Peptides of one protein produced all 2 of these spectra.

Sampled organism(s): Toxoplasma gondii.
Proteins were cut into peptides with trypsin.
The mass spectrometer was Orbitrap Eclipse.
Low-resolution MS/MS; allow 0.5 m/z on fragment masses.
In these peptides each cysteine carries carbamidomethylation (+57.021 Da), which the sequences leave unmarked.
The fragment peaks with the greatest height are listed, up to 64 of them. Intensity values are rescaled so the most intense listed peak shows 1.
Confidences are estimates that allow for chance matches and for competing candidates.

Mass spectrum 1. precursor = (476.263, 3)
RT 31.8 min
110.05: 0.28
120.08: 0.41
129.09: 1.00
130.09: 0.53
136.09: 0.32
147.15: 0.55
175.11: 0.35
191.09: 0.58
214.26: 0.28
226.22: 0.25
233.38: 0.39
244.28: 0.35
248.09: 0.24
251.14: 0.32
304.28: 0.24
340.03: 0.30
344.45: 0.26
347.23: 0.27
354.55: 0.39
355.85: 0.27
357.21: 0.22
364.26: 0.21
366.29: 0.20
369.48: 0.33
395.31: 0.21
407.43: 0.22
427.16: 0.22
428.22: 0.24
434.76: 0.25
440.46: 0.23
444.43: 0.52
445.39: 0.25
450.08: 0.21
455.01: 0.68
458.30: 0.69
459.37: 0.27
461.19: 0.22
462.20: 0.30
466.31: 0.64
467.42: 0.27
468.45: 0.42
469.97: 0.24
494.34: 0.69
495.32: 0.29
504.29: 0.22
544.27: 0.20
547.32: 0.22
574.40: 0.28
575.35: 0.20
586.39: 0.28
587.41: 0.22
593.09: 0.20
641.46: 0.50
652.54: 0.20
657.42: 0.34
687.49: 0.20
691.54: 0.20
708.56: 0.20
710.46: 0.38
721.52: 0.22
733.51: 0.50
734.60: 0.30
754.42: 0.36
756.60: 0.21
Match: DKLHLVM(+15.99)INAEK
How sure: confident
Runners-up: n/a
What each peak is:
147.15  y_1
347.23  y_3
461.19  y_4
574.40  y_5
721.52  y_6
244.28  b_2
357.21  b_3
494.34  b_4
304.28  b_5 2+
427.16  b_7 2+
129.09  y_1-H2O
226.22  b_2-H2O
110.05  H immonium
495.32  b_4 isotope

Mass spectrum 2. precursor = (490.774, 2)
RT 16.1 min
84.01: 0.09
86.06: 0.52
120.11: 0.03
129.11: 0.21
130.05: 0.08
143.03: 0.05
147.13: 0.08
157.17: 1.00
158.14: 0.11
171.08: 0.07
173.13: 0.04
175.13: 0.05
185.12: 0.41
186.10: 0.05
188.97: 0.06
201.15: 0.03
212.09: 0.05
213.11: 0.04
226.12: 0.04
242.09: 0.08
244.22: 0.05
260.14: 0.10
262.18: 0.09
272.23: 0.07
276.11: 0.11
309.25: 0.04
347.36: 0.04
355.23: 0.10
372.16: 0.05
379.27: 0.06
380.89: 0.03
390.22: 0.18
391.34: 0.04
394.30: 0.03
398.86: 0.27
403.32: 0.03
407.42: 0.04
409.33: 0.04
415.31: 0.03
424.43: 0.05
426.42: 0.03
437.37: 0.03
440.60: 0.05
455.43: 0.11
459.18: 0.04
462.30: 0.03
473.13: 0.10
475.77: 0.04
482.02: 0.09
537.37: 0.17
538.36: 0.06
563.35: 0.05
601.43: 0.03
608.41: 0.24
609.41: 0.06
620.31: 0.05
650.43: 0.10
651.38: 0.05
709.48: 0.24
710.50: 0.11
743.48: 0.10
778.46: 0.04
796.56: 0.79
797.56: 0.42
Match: ALSTAFKDK
How sure: confident
Runners-up: n/a
What each peak is:
147.13  y_1
262.18  y_2
390.22  y_3
537.37  y_4
608.41  y_5
709.48  y_6
796.56  y_7
398.86  y_7 2+
455.43  y_8 2+
185.12  b_2
272.23  b_3
129.11  y_1-H2O
778.46  y_7-H2O
157.17  a_2
563.35  a_6
355.23  b_4-H2O or y_6 2+
482.02  precursor-H2O 2+
86.06  L/I immonium
120.11  F immonium
391.34  y_3 isotope
538.36  y_4 isotope
609.41  y_5 isotope
710.50  y_6 isotope
797.56  y_7 isotope

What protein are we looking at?
Thioredoxin, putative (TGME49_209950, A0A125YN61).

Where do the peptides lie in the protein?
ALSTAFKDK (183-191), DKLHLVMINAEK (190-201).

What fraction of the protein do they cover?
Out of 424 residues, 19; that is 4%.